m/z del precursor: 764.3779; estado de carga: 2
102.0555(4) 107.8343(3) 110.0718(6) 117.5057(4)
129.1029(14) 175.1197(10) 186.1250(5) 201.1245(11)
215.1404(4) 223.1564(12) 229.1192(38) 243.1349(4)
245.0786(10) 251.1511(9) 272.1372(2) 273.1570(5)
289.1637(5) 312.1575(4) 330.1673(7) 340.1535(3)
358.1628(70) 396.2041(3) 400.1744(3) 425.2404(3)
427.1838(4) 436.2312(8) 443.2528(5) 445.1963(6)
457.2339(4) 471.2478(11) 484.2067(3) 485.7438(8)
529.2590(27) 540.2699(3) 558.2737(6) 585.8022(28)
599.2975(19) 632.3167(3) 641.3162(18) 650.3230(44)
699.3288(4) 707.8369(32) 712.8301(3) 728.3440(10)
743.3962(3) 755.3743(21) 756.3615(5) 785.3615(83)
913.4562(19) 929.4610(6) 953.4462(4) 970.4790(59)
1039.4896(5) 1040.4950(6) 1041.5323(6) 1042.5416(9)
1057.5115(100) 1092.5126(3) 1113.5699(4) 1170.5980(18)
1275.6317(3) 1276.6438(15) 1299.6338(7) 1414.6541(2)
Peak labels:
y1+ 175.12
y2+ 289.16
y3+ 436.23
y4+ 599.30
y5+ 728.34
y6+ 785.36
y7+ 913.46
y7++ 457.23
y8+ 970.48
y8++ 485.74
y9+ 1057.51
y9++ 529.26
y10+ 1170.60
y10++ 585.80
y11+ 1299.63
y11++ 650.32
y12+ 1414.65
y12++ 707.84
b2+ 229.12
b3+ 358.16
b4+ 471.25
b7+ 743.40
b9+ 929.46
y2-NH3+ 272.14
y8-NH3+ 953.45
y11-H2O++ 641.32
y12-NH3++ 699.33
b3-H2O+ 340.15
b5-H2O+ 540.27
a2+ 201.12
a3+ 330.17
a4+ 443.25
precursor-H2O++ 755.37
int. GK 186.13
int. EL-CO 215.14
int. EL 243.13
int. DE 245.08
int. SGK 273.16
int. DELS 445.20
Imm-E 102.06
Sequence: LDELSGKGEYFNR
Estimated confidence: confident, 99%
Competing matches: -
Theoretical neutral mass: 1526.7365 Da
Precursor error: +3.1 ppm
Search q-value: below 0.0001
Order not fixed by the main ion series: none

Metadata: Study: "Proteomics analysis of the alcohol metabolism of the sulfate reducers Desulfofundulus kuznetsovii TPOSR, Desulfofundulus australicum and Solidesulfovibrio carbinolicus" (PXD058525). Experimental condition: material: cells; genotype: wild type; treatment: electron donor: methanol; dose: 20 mM; medium: sulfate basal medium with cobalt and vitamin B12; time: mid-exponential phase. The sample was digested using trypsin. Acquisition details: instrument Orbitrap Exploris 480, fragmentation HCD.